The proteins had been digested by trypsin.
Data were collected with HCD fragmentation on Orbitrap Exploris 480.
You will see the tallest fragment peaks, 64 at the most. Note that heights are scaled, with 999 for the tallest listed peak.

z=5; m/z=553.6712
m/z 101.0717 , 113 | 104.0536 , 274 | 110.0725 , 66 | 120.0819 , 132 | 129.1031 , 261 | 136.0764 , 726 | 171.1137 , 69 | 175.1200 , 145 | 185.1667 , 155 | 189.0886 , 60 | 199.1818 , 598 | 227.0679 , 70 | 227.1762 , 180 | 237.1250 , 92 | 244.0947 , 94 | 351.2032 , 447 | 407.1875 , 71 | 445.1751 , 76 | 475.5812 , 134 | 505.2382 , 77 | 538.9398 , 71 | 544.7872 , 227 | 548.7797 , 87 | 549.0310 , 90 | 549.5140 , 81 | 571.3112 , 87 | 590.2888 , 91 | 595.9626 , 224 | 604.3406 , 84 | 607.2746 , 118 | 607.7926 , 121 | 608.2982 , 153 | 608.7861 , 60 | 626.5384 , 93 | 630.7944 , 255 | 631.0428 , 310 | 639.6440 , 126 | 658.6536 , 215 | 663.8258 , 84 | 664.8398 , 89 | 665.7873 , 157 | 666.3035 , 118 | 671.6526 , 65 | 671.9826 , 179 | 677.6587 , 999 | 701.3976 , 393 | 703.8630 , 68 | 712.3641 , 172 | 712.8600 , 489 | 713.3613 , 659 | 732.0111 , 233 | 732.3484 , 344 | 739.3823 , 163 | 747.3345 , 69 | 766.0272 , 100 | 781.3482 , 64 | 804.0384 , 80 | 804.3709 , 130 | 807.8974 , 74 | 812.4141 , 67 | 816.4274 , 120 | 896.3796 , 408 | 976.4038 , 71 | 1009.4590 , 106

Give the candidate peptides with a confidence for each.
IIQDTYGGMGNHGGGAFSGKDPSKVDR (99%)

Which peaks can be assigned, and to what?
y1 175.1200, y5 604.3406, y6 701.3976, y6++ 351.2032, y7 816.4274, y10++ 544.7872, y15++ 739.3823, y16+++ 538.9398, y18+++ 595.9626, y19+++ 639.6440, y20+++ 658.6536, y21+++ 677.6587, y22+++ 732.0111, y24+++ 804.0384, b2 227.1762, b5 571.3112, a2 199.1818, QD internal 244.0947, Q immonium 101.0717, M immonium 104.0536, H immonium 110.0725, F immonium 120.0819, Y immonium 136.0764, y22+++ iso1 732.3484, y24+++ iso1 804.3709

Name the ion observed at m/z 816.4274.
The m/z 816.4274 peak is y7, meaning the last 7 residues (DPSKVDR), charge 1+.

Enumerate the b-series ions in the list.
b2 and b5.

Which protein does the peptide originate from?
S-adenosylmethionine synthase (metK, A0A4P6HGM5, Solidesulfovibrio carbinolicus), residues 251 to 277.